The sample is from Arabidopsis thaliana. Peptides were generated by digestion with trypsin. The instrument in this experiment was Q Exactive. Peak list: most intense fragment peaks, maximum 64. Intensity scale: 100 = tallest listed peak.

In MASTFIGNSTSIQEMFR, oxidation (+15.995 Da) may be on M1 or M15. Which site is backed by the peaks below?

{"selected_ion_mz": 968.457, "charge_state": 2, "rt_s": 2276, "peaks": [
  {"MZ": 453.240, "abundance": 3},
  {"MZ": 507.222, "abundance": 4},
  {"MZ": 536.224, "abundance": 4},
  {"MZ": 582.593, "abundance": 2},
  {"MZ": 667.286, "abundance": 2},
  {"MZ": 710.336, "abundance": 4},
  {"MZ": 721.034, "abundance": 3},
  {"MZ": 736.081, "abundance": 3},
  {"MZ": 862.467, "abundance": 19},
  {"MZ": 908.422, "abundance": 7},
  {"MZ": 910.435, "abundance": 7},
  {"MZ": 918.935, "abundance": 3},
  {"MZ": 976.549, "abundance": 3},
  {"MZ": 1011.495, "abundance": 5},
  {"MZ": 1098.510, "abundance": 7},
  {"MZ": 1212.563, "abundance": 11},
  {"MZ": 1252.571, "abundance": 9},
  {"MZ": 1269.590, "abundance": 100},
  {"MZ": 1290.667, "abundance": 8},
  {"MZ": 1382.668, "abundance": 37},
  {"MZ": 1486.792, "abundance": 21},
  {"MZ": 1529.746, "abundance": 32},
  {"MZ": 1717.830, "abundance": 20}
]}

The site that agrees with y11 at 1269.590, y12 at 1382.668 and y13 at 1529.746 is M1 and not M15. Site: M1. Peptide: M[Oxidation]ASTFIGNSTSIQEMFR.

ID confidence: near certain
Fragment ions: 536.22 is b5-H2O | 710.34 is y5 | 910.44 is y7 | 1011.50 is y8 | 1098.51 is y9 | 1212.56 is y10 | 1252.57 is y11-NH3 | 1269.59 is y11 | 1382.67 is y12 | 1529.75 is y13 | 1717.83 is y15